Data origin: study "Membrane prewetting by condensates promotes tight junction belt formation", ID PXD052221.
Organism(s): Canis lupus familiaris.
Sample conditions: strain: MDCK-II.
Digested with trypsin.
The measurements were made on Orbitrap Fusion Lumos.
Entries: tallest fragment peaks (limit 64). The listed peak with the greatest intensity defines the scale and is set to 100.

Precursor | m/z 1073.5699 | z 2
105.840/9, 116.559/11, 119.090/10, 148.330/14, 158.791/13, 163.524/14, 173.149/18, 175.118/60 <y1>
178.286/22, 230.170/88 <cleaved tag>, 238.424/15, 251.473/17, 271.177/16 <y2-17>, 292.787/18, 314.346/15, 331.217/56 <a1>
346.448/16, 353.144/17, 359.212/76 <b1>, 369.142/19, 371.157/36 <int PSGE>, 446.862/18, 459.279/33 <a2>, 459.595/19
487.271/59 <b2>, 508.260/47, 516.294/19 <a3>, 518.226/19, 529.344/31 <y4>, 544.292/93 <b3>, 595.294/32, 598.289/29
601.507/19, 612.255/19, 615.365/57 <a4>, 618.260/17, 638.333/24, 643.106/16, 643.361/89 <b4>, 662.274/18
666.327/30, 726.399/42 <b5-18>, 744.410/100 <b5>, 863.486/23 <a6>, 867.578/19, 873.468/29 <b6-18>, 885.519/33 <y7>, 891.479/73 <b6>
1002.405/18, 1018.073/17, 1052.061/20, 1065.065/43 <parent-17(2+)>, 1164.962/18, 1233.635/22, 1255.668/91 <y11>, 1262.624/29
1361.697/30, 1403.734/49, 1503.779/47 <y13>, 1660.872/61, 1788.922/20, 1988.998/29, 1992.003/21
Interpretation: [TMT6plex]-EQGVTFPSGEVQEQLIR
Reliability: very high
Mods: a TMT 6/10/11-plex tag on the N-terminus
Monoisotopic mass: 2145.1269 Da
Mass error: -0.8 ppm
Share of listed intensity explained: 57%
Cleavages seen: 9 of 16
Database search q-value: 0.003
Measured neutral mass: 2145.125 Da